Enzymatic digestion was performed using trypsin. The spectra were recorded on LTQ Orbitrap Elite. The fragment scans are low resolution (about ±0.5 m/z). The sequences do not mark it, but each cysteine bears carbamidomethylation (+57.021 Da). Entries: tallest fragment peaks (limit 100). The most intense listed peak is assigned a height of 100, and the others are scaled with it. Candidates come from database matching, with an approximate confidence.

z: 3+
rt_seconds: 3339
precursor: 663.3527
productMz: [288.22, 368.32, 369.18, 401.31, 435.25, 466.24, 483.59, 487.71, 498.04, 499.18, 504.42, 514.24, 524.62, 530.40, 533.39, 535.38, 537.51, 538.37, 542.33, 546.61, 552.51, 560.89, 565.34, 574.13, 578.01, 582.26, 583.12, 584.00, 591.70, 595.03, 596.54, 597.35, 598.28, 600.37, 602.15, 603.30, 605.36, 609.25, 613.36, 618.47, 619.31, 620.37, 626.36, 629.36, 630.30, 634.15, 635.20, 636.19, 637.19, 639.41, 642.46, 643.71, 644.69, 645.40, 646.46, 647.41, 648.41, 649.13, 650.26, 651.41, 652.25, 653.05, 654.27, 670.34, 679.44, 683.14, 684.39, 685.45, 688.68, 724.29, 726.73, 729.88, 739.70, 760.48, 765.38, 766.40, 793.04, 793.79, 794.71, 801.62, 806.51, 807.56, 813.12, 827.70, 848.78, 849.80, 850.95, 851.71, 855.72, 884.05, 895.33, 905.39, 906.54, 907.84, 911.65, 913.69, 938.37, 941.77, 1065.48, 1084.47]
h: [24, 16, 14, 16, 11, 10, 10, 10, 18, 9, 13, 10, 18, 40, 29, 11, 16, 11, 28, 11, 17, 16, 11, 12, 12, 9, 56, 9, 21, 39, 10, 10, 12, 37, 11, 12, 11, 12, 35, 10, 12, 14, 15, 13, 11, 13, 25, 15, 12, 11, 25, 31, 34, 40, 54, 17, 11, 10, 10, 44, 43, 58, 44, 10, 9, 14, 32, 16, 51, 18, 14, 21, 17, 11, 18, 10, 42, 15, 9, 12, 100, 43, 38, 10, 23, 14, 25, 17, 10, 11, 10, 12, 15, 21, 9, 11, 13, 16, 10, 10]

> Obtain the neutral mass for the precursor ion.
In daltons, 1987.036, from (m/z − 1.00728) × 3.

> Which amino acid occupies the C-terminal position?
Arginine (R)

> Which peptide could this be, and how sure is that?
1. AVQNEAAPNSTVYLELLR - 99%

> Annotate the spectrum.
288.22 = y2; 401.31 = y3; 530.40 = y4; 542.33 = b5 or b11(2+); 583.12 = b12-H2O(2+); 613.36 = b6; 653.05 = y11(2+); 684.39 = b7; 685.45 = b7 13C; 688.68 = y12(2+); 729.88 = b14(2+); 806.51 = y6; 807.56 = y6 13C; 850.95 = b16(2+)

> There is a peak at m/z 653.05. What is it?
m/z 653.05 = y11(2+); the last 11 residues (PNSTVYLELLR), charge 2+.